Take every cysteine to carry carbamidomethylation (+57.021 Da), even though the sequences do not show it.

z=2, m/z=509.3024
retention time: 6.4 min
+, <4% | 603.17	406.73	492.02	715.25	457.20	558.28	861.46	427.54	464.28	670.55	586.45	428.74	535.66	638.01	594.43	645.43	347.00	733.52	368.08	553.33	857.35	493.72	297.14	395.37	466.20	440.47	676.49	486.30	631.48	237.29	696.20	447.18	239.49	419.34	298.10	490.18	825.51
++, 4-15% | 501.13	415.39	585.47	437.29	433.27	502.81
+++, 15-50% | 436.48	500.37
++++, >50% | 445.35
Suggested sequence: RFEKPGRK
ID confidence: firm
Also possible: n/a
Explained intensity: 31%
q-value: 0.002
Organism: Homo sapiens
Observed mass: 1016.590 Da
Order not shown by the fragments: F2-E3, P5-G6
Ions assigned:
457.20	y4
585.47	y5 +K
861.46	y7 +FE
433.27	b3 +RFE
715.25	b6 +KPG
436.48	b7++ +R
500.37	precursor-H2O++
586.45	y5 isotope

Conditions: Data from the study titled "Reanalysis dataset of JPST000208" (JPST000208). The origin of the sample is Homo sapiens. The sample: material: cultured cells; health: colorectal cancer; mixed cell lines: SW480 (non-metastatic) and SW620 (metastatic). The proteins underwent trypsin digestion. Run on LTQ Orbitrap Velos. The fragment scans are low resolution (about ±0.5 m/z).